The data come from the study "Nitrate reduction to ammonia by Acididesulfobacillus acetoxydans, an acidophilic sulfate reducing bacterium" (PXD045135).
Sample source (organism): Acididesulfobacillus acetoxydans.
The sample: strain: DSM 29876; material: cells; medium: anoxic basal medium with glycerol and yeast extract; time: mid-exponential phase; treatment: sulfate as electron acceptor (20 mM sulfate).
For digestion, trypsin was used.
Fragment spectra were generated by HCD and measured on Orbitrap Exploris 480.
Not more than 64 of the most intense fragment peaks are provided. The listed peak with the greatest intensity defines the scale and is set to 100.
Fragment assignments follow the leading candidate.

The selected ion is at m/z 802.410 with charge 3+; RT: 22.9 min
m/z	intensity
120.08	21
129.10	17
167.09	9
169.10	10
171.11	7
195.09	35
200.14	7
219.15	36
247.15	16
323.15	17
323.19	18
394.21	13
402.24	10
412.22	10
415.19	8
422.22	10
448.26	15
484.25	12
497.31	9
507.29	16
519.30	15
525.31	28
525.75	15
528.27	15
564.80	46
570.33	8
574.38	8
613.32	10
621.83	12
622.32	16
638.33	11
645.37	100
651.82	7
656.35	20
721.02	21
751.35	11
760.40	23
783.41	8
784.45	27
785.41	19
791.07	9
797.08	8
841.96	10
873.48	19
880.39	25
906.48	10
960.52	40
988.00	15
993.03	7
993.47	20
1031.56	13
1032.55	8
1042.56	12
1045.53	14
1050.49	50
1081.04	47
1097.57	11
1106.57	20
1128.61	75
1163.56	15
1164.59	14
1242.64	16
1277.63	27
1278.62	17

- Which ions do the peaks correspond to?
  y1-H2O+ 129.10
a2+ 167.09
internal-PA 169.10
internal-LG 171.11
b2+ 195.09
b3+ 323.15
y6++ 323.19
b4+ 422.22
internal-PASLD 484.25
b10++ 525.75
y11++ 564.80
y12-NH3++ 613.32
y12++ 621.83
y6+ 645.37
b7+ 751.35
y7+ 760.40
y22+++ 783.41
y8+ 873.48
b8+ 880.39
y9+ 960.52
b9+ 993.47
y10+ 1031.56
b10+ 1050.49
y21-NH3++ 1097.57
y11+ 1128.61
b11+ 1163.56
y12+ 1242.64
b12+ 1277.63

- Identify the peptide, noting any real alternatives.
  1. GHQVEAEELGLNPASLDPSSARK (0.99)